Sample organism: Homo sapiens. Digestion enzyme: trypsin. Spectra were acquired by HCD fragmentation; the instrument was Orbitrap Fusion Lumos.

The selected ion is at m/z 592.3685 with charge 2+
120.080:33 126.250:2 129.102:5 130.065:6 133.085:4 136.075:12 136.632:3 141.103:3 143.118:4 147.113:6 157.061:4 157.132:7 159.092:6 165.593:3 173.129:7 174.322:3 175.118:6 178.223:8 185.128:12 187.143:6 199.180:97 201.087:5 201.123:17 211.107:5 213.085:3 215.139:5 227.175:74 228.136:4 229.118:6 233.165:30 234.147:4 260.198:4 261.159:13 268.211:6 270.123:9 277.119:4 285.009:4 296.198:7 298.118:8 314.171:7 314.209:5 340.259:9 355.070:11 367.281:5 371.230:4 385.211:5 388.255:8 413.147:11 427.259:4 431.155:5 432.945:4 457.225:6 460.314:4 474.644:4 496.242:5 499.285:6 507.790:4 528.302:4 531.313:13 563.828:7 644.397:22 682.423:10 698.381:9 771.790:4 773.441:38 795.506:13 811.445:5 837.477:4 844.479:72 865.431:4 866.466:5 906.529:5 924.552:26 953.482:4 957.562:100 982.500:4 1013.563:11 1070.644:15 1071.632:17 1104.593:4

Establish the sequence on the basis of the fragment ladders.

From precursor m/z 592.3685 and charge 2+, the neutral mass comes to 1182.722 Da.

Start at 19.018 (water plus a proton) and follow the y series from the C-terminus:
y1 147.113: +128.095 = K
y2 260.198: +113.085 = L/I
y3 388.255: +128.057 = Q
y4 531.313: +143.058 = E(+14.02)
y5 644.397: +113.084 = L/I
y6 773.441: +129.044 = E
y7 844.479: +71.038 = A
y8 957.562: +113.083 = L/I
y9 1070.644: +113.082 = L/I
MH+ exceeds the last y ion by 113.09, corresponding to L/I

b ions: N-terminus first, starting mass one proton (1.007):
b2 227.175: +226.168 = tentatively L/I + L/I
b3 340.259: +113.084 = L/I

Match = ILLAELE[+14.0157]QLK, mass (calc.) = 1182.722 Da. Telling L from I takes more than these masses.

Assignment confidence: very likely, 90%
Marked peaks:
| m/z | ion |
|---|---|
| 147.11 | y1 |
| 260.20 | y2 |
| 388.26 | y3 |
| 531.31 | y4 |
| 644.40 | y5 |
| 773.44 | y6 |
| 844.48 | y7 |
| 957.56 | y8 |
| 1070.64 | y9 |
| 227.18 | b2 |
| 340.26 | b3 |
| 129.10 | y1-H2O |
| 371.23 | y3-NH3 |
| 906.53 | b8-H2O |
| 199.18 | a2 |
| 157.13 | internal LA-CO |
| 185.13 | internal LA |
| 201.09 | internal AE |
| 314.17 | internal LAE |
| 385.21 | internal LE[+14.0157]Q |
| 457.23 | internal AELE[+14.0157] |